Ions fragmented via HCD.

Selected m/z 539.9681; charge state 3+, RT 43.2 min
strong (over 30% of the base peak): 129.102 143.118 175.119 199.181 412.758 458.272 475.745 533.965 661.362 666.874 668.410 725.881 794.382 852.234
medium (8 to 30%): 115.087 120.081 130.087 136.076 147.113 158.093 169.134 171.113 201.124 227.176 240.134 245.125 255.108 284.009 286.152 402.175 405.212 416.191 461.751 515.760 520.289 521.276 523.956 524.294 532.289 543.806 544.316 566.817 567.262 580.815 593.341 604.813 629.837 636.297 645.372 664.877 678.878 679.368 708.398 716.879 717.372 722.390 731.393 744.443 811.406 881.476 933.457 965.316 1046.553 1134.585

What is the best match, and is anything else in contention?
[Acetyl]-SRFVFDRPLPVSR - 0.99

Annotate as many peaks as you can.
Imm-F at 120.081 | y1-NH3 at 158.093 | y1 at 175.119 | y2-NH3 at 245.125 | b2 at 286.152 | y7++ at 412.758 | b3-NH3 at 416.191 | y4 at 458.272 | b7++ at 475.745 | b8-NH3++ at 515.760 | b4 at 532.289 | prec-H2O+++ at 533.965 | y9++ at 543.806 | b9++ at 580.815 | y10++ at 593.341 | y11++ at 666.874 | y6 at 668.410 | b11++ at 678.878 | b12++ at 722.390 | b6 at 794.382 | b7-NH3 at 933.457

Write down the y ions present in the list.
y1, y4, y6, y7, y9, y10 and y11.

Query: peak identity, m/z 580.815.
m/z 580.815 corresponds to b9++, i.e. the first 9 residues (SRFVFDRPL), charge 2+.